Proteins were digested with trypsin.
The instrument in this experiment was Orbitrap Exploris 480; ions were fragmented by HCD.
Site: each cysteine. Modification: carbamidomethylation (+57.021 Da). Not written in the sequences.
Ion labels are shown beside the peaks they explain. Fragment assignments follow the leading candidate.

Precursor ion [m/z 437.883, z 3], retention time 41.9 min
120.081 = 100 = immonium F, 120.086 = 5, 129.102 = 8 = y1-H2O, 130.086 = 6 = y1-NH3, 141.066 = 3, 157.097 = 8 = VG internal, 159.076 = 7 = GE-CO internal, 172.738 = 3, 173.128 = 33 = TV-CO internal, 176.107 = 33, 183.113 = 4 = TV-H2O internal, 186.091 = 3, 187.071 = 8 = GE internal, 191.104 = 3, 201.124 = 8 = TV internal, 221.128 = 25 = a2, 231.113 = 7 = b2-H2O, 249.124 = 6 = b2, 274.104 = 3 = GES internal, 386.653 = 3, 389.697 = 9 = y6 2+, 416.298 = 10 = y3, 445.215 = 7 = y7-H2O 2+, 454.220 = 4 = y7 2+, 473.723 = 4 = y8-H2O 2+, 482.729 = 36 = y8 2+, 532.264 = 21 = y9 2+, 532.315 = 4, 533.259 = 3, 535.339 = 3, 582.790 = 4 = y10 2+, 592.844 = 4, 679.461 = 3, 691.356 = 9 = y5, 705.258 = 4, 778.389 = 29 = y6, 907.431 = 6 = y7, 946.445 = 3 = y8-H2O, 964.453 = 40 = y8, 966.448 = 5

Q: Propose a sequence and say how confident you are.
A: FTVGESCDRIK
Conf.: near certain

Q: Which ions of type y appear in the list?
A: y3, y5, y6, y7, y8, y9 and y10.

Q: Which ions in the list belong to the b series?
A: b2.

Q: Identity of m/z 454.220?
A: The ion y7 2+ gives the peak at m/z 454.220; it corresponds to the last 7 residues (ESCDRIK), charge 2+.

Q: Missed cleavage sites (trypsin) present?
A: Missed after R9; count 1.